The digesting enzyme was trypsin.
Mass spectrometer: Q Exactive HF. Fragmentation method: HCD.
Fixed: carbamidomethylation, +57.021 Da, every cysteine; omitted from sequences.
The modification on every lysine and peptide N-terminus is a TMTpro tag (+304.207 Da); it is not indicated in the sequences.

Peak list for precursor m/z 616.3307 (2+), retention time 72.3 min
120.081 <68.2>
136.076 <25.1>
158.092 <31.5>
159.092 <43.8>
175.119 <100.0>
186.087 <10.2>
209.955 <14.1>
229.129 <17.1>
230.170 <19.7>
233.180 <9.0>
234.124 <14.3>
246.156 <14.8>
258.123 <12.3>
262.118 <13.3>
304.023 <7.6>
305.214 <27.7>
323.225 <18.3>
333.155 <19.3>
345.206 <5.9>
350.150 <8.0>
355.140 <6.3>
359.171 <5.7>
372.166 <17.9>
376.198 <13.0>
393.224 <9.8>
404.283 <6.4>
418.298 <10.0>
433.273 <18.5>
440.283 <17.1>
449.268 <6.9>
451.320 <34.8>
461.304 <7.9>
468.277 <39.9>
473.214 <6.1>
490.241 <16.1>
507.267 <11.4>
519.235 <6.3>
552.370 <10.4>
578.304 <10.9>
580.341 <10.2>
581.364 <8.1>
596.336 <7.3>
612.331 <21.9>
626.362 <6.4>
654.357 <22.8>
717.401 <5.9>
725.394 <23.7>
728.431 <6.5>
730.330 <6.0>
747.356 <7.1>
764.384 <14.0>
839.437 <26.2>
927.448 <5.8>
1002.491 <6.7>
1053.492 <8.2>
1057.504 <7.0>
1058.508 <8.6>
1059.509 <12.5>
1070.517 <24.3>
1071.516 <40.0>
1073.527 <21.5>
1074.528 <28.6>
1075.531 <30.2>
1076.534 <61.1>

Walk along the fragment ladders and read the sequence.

The precursor at m/z 616.3307 with charge 2+ has a neutral mass of 1230.647 Da.

Starting from water plus a proton (19.018), the y series reads from the C-terminus:
y1 175.119: +156.101 = R
y2 246.156: +71.037 = A
y3 393.224: +147.068 = F
y4 507.267: +114.043 = N
y5 578.304: +71.037 = A
y6 764.384: +186.080 = W
Difference between MH+ and the last y ion: 467.27 = Y with the terminal +304.21

Reading the b ions from the N-terminus, with a proton (1.007) as the start:
b1 468.277: +467.270 = Y with the terminal +304.21
b2 654.357: +186.080 = W
b3 725.394: +71.037 = A
b4 839.437: +114.043 = N
Last b -> MH+ - H2O (whole peptide): 374.21 = a gap that this step does not resolve

Peptide match YWANFAR; calc. mass 1230.647 Da.

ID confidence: secure, 99%
Annotation: 120.081 = Imm-F, 136.076 = Imm-Y, 158.092 = y1-NH3, 159.092 = Imm-W, 175.119 = y1, 186.087 = int. AN, 229.129 = y2-NH3, 234.124 = int. NF-CO, 246.156 = y2, 258.123 = int. WA, 262.118 = int. NF, 305.214 = whole tag, 333.155 = int. ANF, 372.166 = int. WAN, 376.198 = y3-NH3, 393.224 = y3, 440.283 = a1, 468.277 = b1, 490.241 = y4-NH3, 507.267 = y4, 519.235 = int. WANF, 578.304 = y5, 626.362 = a2, 654.357 = b2, 725.394 = b3, 747.356 = y6-NH3, 764.384 = y6, 839.437 = b4